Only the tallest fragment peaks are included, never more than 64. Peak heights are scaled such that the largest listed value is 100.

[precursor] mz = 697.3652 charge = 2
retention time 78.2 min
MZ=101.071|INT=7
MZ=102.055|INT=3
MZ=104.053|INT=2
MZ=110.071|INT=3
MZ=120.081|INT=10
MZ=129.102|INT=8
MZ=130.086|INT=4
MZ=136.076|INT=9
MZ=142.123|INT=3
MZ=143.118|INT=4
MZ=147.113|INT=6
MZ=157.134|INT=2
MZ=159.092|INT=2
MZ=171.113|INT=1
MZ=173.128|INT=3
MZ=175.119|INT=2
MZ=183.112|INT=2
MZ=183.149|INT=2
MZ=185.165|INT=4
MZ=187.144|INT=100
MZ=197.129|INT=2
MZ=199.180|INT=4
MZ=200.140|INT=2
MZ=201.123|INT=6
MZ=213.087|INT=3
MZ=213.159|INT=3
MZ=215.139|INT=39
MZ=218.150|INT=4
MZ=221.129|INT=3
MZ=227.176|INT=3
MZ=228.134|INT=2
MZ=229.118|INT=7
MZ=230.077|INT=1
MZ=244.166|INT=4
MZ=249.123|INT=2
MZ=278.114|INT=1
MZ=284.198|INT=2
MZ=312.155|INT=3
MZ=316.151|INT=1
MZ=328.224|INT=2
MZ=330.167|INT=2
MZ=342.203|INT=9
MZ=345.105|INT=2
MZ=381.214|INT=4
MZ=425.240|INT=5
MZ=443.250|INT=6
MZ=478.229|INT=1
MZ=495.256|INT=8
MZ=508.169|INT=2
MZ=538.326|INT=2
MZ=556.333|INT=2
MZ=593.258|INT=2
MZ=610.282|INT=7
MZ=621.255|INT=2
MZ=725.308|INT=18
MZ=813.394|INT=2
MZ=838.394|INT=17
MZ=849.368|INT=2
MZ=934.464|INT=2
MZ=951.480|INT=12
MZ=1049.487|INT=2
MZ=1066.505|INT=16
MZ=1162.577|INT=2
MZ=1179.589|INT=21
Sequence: TILDLLDDNYAK, probability 0.99
Modified residues: none; Molecular formula: C62H100N14O22; Error: +1.6 ppm; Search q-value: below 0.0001; Observed mass: 1392.716 Da; Order not shown by the fragments: T1-I2
Fragment annotation: 129.10 (y1-H2O), 130.09 (y1-NH3), 136.08 (imm Y), 147.11 (y1), 187.14 (a2), 197.13 (b2-H2O), 199.18 (internal-IL-CO), 200.14 (y2-H2O), 201.12 (y2-NH3), 215.14 (b2), 218.15 (y2), 227.18 (internal-IL), 229.12 (internal-LD), 230.08 (internal-DN), 278.11 (internal-NY), 328.22 (b3), 342.20 (internal-ILD), 345.11 (internal-DDN), 381.21 (y3), 425.24 (b4-H2O), 443.25 (b4), 478.23 (y4-NH3), 495.26 (y4), 508.17 (internal-DDNY), 538.33 (b5-H2O), 556.33 (b5), 593.26 (y5-NH3), 610.28 (y5), 725.31 (y6), 838.39 (y7), 951.48 (y8), 1049.49 (y9-NH3), 1066.51 (y9), 1179.59 (y10)

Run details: This sample is of Maribacter sp. MAR_2009_72 origin. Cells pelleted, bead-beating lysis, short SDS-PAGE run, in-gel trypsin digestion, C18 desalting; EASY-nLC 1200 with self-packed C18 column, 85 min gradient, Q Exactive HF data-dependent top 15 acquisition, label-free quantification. The protease used was trypsin. Instrument: Q Exactive HF; fragmentation: HCD.